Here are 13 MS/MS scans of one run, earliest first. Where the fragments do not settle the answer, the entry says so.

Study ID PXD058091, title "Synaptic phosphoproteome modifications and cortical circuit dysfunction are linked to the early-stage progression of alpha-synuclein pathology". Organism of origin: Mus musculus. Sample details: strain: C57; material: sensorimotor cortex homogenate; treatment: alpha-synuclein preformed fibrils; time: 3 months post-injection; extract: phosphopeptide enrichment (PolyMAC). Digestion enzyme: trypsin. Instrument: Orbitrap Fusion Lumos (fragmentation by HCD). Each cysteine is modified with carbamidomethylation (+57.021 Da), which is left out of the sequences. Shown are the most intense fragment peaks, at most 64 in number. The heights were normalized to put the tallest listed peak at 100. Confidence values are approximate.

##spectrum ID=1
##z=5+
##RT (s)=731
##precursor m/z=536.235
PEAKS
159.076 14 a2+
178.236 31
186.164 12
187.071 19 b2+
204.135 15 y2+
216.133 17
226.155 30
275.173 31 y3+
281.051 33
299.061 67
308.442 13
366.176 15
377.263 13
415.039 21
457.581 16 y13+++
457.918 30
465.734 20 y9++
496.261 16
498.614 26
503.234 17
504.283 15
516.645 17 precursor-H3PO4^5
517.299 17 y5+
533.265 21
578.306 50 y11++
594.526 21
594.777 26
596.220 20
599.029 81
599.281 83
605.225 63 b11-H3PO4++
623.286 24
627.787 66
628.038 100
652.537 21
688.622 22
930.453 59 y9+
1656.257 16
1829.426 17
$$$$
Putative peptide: ADGS[Phospho]HREDDEDSKPKPNSDLEAGK [leaning, 80%] or ADGSHREDDEDS[Phospho]KPKPNSDLEAGK [doubtful, 5%]
Positional isomers that this scan does not fully resolve.
Organism: Mus musculus | Neutral mass: 2676.139 Da

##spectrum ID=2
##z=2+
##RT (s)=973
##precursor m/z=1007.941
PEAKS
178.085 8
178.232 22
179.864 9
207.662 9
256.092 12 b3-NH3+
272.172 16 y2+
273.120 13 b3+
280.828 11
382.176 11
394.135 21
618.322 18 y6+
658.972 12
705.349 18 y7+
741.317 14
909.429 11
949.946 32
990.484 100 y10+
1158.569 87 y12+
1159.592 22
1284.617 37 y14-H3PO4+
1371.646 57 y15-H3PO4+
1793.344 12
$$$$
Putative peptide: QGSSSVSGS[Phospho]PAPSTSGTSTPR [fairly confident, 90%]
Explained intensity: 65% | Organism: Mus musculus | Neutral mass: 2013.867 Da | Order not fixed by the main ion series: Q1-S3, S4-S9, P10-A11, P12-T14, G16-T19, P20-R21

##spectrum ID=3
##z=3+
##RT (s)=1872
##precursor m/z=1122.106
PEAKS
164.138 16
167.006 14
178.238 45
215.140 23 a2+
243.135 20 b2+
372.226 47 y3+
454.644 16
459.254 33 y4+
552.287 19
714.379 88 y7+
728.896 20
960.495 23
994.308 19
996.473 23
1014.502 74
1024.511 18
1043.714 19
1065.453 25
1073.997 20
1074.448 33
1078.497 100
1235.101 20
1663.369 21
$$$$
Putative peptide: ELVGDTGSQEGDNEQPSGS[Phospho]ET[Phospho]EEDPSASPQK [doubtful, 10%] or ELVGDTGSQEGDNEQPS[Phospho]GSET[Phospho]EEDPSASPQK [doubtful, 10%] or ELVGDTGS[Phospho]QEGDNEQPSGSET[Phospho]EEDPSASPQK [doubtful, 10%] or ELVGDTGSQEGDNEQPS[Phospho]GS[Phospho]ETEEDPSASPQK [doubtful, 5%]
Positional isomers that this scan does not fully resolve.
Neutral mass: 3363.296 Da

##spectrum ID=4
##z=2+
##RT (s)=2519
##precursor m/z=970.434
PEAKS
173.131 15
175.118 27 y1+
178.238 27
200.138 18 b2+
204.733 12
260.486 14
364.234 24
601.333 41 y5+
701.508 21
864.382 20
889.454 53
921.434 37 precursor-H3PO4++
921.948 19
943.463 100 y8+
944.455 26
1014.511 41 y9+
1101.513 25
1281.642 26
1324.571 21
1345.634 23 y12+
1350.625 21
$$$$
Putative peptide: AKEVS[Phospho]PM[Oxidation]SAPNMPSIER [fairly confident, 85%]
Explained intensity: 47% | Organism: Mus musculus | Neutral mass: 1938.853 Da | Order not fixed by the main ion series: A1-K2, E3-S5, P6-S8, P10-M12, P13-E16

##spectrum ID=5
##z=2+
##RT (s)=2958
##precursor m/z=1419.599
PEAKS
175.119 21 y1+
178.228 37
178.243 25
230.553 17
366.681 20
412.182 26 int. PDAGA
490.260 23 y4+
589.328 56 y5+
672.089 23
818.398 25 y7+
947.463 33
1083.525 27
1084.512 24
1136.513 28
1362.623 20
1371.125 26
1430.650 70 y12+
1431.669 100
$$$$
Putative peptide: ADAPDAGAQSDS[Phospho]ELPSYHQNDVSLDR [doubtful, 30%] or ADAPDAGAQS[Phospho]DSELPSYHQNDVSLDR [doubtful, 30%]
Positional isomers that this scan does not fully resolve.
Neutral mass: 2837.183 Da

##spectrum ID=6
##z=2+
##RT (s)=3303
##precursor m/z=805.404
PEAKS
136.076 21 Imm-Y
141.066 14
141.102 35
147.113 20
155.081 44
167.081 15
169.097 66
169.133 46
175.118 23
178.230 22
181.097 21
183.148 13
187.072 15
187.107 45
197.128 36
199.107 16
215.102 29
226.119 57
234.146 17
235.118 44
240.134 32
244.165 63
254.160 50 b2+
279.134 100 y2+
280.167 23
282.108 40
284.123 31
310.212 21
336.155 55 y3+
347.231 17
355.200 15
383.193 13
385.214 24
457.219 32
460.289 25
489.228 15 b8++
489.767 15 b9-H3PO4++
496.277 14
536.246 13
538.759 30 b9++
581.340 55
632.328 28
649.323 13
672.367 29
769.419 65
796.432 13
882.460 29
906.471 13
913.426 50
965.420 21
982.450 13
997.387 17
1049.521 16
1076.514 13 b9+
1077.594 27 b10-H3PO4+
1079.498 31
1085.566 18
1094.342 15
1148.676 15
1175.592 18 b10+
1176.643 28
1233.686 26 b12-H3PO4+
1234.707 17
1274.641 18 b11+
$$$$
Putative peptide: RPS[Phospho]KEVEAVVVGPY [fairly confident, 85%]
Explained intensity: 21% | Organism: Mus musculus | Neutral mass: 1608.793 Da | Order not fixed by the main ion series: R1-P2, S3-A8, P13-Y14

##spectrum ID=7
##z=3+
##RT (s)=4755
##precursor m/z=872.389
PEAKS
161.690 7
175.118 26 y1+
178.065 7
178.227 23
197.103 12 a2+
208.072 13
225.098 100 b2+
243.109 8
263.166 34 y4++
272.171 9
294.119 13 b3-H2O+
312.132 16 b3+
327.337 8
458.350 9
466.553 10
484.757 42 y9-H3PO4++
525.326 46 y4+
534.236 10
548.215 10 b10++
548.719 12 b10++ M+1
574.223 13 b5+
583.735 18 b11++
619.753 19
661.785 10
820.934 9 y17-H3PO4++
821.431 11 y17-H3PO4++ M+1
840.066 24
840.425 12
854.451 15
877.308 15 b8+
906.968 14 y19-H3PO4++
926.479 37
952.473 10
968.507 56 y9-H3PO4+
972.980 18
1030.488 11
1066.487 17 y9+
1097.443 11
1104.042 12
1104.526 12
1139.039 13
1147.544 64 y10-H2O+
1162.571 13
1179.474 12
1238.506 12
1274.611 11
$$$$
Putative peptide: SHSFDMGDFAAAAAAVPGGYS[Phospho]PPRR [fairly confident, 90%]
Explained intensity: 60% | Organism: Mus musculus | Neutral mass: 2614.145 Da | Order not fixed by the main ion series: S1-H2, F4-D5, M6-D8, F9-A10, A12-V16, P17-S21, P22-R24

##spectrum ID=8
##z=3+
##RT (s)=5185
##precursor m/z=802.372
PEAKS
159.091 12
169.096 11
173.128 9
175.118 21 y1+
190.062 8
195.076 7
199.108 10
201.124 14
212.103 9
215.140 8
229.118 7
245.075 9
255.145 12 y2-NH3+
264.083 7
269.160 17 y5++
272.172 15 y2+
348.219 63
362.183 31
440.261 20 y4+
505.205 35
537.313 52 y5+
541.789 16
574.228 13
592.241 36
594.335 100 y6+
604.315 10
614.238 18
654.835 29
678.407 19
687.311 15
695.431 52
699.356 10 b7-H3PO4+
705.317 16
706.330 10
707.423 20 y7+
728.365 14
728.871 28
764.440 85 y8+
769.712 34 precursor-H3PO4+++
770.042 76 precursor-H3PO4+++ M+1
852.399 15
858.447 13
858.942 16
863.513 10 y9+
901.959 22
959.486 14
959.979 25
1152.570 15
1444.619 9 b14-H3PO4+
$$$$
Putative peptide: NS[Phospho]PAFLSTDLGDEDVGLGPPAPR [leaning, 70%] or NSPAFLS[Phospho]TDLGDEDVGLGPPAPR [doubtful, 15%]
Positional isomers that this scan does not fully resolve.
Organism: Mus musculus | Neutral mass: 2404.094 Da

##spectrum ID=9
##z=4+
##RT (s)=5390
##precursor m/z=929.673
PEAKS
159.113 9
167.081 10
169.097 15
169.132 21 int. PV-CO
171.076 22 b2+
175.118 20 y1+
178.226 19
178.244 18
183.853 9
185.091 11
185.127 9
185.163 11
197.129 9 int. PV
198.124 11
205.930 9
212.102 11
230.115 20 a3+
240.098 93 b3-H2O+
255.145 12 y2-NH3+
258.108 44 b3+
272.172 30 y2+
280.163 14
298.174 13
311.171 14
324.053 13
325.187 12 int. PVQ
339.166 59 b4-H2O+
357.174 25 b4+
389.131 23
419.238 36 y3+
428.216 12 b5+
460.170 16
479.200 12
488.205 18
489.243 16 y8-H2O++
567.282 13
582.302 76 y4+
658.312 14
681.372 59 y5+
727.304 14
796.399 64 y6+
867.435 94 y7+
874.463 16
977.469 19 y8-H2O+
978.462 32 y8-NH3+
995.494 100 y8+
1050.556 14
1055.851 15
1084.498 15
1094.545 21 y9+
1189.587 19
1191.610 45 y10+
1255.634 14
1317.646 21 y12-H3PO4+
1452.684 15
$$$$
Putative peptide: [Acetyl]-AGSVADS[Phospho]DAVVKLDDGHLNNSLGS[Phospho]PVQADVYFPR [tentative, 45%] or [Acetyl]-AGSVADSDAVVKLDDGHLNNS[Phospho]LGS[Phospho]PVQADVYFPR [tentative, 40%]
Positional isomers that this scan does not fully resolve.
Organism: Mus musculus | Neutral mass: 3714.663 Da

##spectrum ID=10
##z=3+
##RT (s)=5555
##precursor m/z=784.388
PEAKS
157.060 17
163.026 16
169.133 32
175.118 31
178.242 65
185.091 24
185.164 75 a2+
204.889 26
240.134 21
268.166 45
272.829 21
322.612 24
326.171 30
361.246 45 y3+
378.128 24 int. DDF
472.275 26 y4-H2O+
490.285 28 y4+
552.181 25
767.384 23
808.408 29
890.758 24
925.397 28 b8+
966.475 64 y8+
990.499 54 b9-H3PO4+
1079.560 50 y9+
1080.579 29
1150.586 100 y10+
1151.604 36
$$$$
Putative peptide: LVS[Phospho]SESKNYIALDDFVELTK [doubtful, 35%] or LVSS[Phospho]ESKNYIALDDFVELTK [doubtful, 35%] or LVSSES[Phospho]KNYIALDDFVELTK [doubtful, 15%]
Positional isomers that this scan does not fully resolve.
Organism: Mus musculus | Neutral mass: 2350.142 Da

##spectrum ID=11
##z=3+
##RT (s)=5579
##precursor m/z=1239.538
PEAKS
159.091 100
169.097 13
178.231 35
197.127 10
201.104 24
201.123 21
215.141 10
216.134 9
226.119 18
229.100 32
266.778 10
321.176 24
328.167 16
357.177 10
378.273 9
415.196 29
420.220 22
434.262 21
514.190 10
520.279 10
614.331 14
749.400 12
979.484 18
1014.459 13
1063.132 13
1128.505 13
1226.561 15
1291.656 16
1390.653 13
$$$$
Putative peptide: none found
Neutral mass: 3715.592 Da

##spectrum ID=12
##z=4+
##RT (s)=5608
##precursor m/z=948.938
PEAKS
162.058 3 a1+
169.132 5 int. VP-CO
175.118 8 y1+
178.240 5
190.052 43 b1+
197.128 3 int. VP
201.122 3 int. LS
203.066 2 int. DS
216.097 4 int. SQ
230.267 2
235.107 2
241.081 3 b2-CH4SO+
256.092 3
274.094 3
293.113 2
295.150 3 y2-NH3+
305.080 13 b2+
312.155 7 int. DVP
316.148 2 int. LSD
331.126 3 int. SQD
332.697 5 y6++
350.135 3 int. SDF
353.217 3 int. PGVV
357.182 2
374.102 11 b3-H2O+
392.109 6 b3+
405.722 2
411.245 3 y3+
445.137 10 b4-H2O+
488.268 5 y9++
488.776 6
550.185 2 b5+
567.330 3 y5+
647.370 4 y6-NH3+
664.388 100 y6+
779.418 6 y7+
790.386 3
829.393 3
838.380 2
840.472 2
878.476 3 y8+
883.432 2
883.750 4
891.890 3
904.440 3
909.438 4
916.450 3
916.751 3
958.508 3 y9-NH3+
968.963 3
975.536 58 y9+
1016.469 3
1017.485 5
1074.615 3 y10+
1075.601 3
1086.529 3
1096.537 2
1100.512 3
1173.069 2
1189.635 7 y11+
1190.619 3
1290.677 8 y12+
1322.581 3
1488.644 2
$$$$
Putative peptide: [Acetyl]-M[Oxidation]DSASQDINLNS[Phospho]PNKGVLSDFMTDVPVDPGVVHR [leaning, 65%] or [Acetyl]-M[Oxidation]DSASQDINLNSPNKGVLS[Phospho]DFMTDVPVDPGVVHR [doubtful, 20%]
Positional isomers that this scan does not fully resolve.
Organism: Mus musculus | Neutral mass: 3791.723 Da

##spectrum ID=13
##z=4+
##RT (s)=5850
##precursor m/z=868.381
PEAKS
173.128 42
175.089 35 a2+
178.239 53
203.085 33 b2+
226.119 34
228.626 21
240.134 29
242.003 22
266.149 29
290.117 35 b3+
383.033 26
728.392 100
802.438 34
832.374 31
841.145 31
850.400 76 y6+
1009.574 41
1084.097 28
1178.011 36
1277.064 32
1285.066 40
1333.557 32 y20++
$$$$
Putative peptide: AMSMASILTNTMEELEES[Phospho]RQKCPPCWYK [doubtful, 25%] or AMSMASILTNT[Phospho]MEELEESRQKCPPCWYK [doubtful, 15%] or AMSMASILT[Phospho]NTMEELEESRQKCPPCWYK [doubtful, 10%] or AMSMAS[Phospho]ILTNTMEELEESRQKCPPCWYK [doubtful, 5%]
Positional isomers that this scan does not fully resolve.
Neutral mass: 3469.495 Da